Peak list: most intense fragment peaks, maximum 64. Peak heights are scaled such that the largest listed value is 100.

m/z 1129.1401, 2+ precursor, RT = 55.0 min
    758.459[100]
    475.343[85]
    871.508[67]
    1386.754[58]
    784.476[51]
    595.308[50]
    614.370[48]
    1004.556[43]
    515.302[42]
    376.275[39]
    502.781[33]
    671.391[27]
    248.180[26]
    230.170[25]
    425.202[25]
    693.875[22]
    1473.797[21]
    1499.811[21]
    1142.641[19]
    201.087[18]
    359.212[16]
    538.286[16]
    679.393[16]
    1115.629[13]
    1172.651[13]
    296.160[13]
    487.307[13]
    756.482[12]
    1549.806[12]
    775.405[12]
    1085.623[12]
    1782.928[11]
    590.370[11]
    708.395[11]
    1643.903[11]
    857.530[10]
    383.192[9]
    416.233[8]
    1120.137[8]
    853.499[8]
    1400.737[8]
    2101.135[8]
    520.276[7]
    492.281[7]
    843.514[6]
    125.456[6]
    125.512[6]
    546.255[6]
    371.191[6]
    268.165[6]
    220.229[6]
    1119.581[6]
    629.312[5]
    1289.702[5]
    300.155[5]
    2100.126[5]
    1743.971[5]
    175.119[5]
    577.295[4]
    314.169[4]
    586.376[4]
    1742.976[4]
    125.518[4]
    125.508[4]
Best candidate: (tmt)-EGVVGLSPFGPMVPADVK(tmt)
Posterior probability: 0.99
Elemental formula: C98[13C]8H171N21[15N]2O28S; Explained intensity: 68%; Bond coverage: 15 of 17; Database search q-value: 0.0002; Protein match: BMP family ABC transporter substrate-binding protein (DQK91_01575, A0A6P1ZQ49); Protein positions: 282-299; Organism: Oceanidesulfovibrio marinus; Observed mass: 2256.266 Da; Residues whose order the peaks leave open: P11-M12, P14-A15
Fragment matches:
- 376.275: y1
- 475.343: y2
- 590.370: y3
- 758.459: y5
- 857.530: y6
- 1085.623: y8
- 1142.641: y9
- 1289.702: y10
- 1386.754: y11
- 1473.797: y12
- 1643.903: y14
- 1742.976: y15
- 359.212: b1
- 416.233: b2
- 515.302: b3
- 614.370: b4
- 671.391: b5
- 784.476: b6
- 871.508: b7
- 1115.629: b9
- 1172.651: b10
- 1400.737: b12
- 1499.811: b13
- 1782.928: b16
- 853.499: b7-H2O
- 487.307: a3
- 586.376: a4
- 756.482: a6
- 843.514: a7
- 1120.137: p-H2O 2+
- 268.165: internal-VPA
- 383.192: internal-VPAD
- 629.312: internal-PFGPMV
- 230.170: cleaved tag
- 1743.971: y15 13C

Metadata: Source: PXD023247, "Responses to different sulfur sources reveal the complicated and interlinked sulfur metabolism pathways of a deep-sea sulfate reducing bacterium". Sample origin: Oceanidesulfovibrio marinus. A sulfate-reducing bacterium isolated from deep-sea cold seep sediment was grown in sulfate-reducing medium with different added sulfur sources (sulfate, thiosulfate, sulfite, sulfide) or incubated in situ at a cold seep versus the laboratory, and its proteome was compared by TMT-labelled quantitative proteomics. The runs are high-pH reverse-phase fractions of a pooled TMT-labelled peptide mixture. The sample: run type: fraction series; strain: CS1; material: cells. Proteins were subjected to digestion with trypsin. Fragmentation: HCD; instrument: Q Exactive Plus.